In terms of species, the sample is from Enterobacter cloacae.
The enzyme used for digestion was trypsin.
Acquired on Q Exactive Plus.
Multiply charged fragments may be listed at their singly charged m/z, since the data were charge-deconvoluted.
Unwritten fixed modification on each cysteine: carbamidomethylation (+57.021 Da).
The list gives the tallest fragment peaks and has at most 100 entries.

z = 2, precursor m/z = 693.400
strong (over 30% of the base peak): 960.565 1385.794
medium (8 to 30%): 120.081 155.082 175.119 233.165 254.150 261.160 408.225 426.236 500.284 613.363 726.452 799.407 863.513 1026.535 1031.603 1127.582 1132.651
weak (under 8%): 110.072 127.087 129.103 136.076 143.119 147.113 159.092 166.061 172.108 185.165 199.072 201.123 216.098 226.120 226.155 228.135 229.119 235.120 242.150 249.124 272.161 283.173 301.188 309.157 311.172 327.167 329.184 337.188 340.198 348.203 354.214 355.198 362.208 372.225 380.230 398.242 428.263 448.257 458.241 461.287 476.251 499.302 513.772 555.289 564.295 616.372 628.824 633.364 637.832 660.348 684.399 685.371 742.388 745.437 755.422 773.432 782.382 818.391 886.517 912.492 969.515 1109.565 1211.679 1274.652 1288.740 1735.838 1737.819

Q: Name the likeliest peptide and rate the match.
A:
* PGVTAPHIIPVER, 99%

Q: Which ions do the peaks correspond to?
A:
110.07,imm H
127.09,a2
155.08,b2
175.12,y1
201.12,int. VT
226.16,a3
229.12,int. VE
235.12,int. PH
254.15,b3
272.16,int. VTA
329.18,int. GVTA
337.19,b4-H2O
348.20,int. PHI
355.20,b4
398.24,a5
408.23,b5-H2O
426.24,b5
461.29,int. PHII
500.28,y4
613.36,y5
660.35,b7
684.40,parent-H2O++
726.45,y6
745.44,a8
755.42,b8-H2O
773.43,b8
863.51,y7
886.52,b9
960.57,y8
1031.60,y9
1132.65,y10
1211.68,b12
1288.74,y12
1385.79,parent

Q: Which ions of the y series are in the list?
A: y1, y4, y5, y6, y7, y8, y9, y10 and y12.